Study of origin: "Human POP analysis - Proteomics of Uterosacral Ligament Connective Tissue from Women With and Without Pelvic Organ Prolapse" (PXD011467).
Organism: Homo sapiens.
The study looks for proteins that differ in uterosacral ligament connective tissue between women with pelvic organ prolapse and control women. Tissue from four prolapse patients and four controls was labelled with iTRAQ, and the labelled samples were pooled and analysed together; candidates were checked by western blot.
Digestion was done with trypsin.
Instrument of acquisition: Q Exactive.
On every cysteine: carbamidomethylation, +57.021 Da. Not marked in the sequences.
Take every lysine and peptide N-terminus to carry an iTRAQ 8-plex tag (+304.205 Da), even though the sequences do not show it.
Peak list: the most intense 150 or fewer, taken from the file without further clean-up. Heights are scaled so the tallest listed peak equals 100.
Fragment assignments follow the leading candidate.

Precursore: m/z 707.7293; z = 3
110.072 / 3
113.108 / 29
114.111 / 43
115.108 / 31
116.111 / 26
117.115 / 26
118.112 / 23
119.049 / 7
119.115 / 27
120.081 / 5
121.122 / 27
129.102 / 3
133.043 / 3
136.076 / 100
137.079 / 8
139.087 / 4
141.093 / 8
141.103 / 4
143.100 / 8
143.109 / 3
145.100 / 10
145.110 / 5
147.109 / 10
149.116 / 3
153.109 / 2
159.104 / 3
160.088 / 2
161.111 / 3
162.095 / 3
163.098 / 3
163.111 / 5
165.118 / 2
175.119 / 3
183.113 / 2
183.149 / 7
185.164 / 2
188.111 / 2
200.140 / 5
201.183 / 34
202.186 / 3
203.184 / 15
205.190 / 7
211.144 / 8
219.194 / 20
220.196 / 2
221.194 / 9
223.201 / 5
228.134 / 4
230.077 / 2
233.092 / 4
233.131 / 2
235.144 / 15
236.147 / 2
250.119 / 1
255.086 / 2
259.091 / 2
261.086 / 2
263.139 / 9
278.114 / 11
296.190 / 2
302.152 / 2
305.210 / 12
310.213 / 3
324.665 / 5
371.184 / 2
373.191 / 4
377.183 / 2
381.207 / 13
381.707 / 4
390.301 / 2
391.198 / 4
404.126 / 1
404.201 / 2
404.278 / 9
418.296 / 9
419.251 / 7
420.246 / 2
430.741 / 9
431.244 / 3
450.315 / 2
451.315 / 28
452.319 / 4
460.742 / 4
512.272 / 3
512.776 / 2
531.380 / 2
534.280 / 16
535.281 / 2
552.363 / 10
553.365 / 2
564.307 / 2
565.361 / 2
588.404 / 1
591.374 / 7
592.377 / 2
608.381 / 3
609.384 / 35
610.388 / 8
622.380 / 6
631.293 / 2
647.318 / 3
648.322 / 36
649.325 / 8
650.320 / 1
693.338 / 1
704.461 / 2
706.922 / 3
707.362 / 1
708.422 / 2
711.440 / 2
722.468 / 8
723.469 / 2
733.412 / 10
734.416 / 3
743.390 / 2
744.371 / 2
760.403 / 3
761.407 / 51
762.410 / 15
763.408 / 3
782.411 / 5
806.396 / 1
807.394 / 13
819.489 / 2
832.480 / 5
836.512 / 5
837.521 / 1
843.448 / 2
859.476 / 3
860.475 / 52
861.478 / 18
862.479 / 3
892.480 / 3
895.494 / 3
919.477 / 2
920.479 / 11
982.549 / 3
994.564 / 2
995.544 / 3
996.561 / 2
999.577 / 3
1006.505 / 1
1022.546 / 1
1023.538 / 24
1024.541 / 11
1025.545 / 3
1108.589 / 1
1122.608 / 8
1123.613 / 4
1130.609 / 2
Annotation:
* 451.315 = y1
* 552.363 = y2
* 609.384 = y3
* 722.468 = y4
* 836.512 = y5
* 999.577 = y6
* 419.251 = b1
* 534.280 = b2
* 648.322 = b3
* 761.407 = b4
* 860.475 = b5
* 1023.538 = b6
* 1122.608 = b7
* 591.374 = y3-18
* 296.190 = y3-18(2+)
* 704.461 = y4-18
* 819.489 = y5-17
* 982.549 = y6-17
* 631.293 = b3-17
* 743.390 = b4-18
* 843.448 = b5-17
* 1006.505 = b6-17
* 733.412 = a4
* 832.480 = a5
* 995.544 = a6
* 200.140 = internal-NL-28
* 228.134 = internal-NL
* 230.077 = internal-DN
* 235.144 = internal-VY-28
* 250.119 = internal-YN-28
* 263.139 = internal-VY
* 278.114 = internal-YN
* 377.183 = internal-VYN
* 391.198 = internal-YNL
* 136.076 = imm(Y)
* 305.210 = cleaved tag
* 113.108 = reporter ion
* 114.111 = reporter ion
* 115.108 = reporter ion
* 116.111 = reporter ion
* 117.115 = reporter ion
* 118.112 = reporter ion
* 119.115 = reporter ion
* 121.122 = reporter ion
* 137.079 = imm(Y) iso1
* 236.147 = internal-VY-28 iso1
* 452.319 = y1 iso1
* 535.281 = b2 iso1
* 553.365 = y2 iso1
* 592.377 = y3-18 iso1
* 610.388 = y3 iso1
* 649.325 = b3 iso1
* 723.469 = y4 iso1
* 734.416 = a4 iso1
* 762.410 = b4 iso1
* 763.408 = b4 iso2
* 837.521 = y5 iso1
* 861.478 = b5 iso1
* 862.479 = b5 iso2
* 1024.541 = b6 iso1
* 1025.545 = b6 iso2
* 1123.613 = b7 iso1
Suggested sequence: NDNLVYVYNLGTK (99%)
PTMs: only the fixed ones; Formula: C82[13C]14H153N23[15N]2O28; Calculated monoisotopic mass: 2120.1727 Da; Matched intensity: 68%; Measured neutral mass: 2120.166 Da; Residues whose order the peaks leave open: none